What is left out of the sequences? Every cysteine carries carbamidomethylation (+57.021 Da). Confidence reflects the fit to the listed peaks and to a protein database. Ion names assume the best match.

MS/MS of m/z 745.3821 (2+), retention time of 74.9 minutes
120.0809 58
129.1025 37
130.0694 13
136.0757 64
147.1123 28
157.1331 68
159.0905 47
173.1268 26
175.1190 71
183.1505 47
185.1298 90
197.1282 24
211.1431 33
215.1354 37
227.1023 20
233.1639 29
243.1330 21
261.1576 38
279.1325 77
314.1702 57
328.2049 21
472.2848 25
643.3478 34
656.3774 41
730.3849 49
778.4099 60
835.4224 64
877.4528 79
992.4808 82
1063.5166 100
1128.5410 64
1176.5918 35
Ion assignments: 1063.5166 [y_10] | 185.1298 [b_2] | 992.4808 [y_9] | 877.4528 [y_8] | 175.1190 [y_1] | 157.1331 [a_2] | 120.0809 [Imm-F] | 314.1702 [b_3] | 730.3849 [y_7] | 183.1505 [PL-CO internal] | 1176.5918 [y_11] | 643.3478 [y_6] | 211.1431 [PL internal] | 472.2848 [y_4] | 243.1330 [LE internal]
Proposed sequence: ALEIADFSGNPLSR
Match probability: 99%
Formula: C65H104N18O22
Theoretical neutral mass: 1488.7573 Da
Mass error: -5.1 ppm
Intensity explained: 55%
Taxon: Mus musculus
Observed mass: 1488.750 Da

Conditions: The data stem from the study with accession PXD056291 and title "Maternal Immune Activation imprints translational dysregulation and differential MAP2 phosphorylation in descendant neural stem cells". The analysed material came from Mus musculus. Conditions of this sample: material: neural stem cell line from fetal forebrain. Proteins were digested with trypsin. The experiment used Q Exactive as its mass spectrometer.